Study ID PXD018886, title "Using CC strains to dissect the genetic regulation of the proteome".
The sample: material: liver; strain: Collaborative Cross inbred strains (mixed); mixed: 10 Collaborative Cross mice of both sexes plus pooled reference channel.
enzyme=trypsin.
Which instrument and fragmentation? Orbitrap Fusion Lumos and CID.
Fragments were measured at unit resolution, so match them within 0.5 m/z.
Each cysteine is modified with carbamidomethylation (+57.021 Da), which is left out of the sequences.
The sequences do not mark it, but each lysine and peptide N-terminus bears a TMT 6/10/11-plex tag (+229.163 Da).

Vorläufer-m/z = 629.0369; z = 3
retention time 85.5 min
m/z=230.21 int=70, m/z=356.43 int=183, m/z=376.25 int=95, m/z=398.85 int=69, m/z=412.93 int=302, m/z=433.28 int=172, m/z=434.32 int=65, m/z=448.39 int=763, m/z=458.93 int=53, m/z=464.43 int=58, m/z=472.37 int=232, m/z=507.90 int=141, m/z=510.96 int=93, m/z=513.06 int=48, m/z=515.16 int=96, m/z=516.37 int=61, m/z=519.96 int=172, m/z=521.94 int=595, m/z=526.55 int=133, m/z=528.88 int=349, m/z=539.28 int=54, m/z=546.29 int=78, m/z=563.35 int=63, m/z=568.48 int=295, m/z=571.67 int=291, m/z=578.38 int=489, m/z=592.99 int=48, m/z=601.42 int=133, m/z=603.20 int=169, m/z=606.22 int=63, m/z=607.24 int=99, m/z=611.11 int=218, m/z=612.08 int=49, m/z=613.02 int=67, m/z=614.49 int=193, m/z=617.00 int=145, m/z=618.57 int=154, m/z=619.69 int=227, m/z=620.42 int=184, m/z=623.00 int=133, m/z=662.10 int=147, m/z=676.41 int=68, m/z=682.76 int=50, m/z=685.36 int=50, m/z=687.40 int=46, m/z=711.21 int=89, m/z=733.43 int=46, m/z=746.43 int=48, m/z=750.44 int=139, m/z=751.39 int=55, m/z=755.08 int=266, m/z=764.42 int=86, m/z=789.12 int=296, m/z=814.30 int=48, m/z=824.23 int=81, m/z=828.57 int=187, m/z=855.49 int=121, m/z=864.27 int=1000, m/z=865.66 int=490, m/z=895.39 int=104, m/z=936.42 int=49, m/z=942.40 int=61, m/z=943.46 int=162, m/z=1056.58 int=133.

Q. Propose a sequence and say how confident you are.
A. FSVSTLRDFGLGK, probability 99%

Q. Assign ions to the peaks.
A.
y1: 376.25
y9 3+: 412.93
y2 or y6 2+: 433.28
b7 2+: 510.96
y3: 546.29
b3: 563.35
b8 2+: 568.48
y4: 603.20
y9 2+: 618.57
precursor-H2O 3+: 623.00
y11 2+: 711.21
y5: 750.44
y12 2+: 755.08
b6: 864.27
y6: 865.66

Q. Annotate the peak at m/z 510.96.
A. mz=510.96; ion=b7 2+; description=the first 7 residues (FSVSTLR), charge 2+

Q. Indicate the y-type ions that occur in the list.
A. y1, y3, y4, y5, y6, y9, y11 and y12.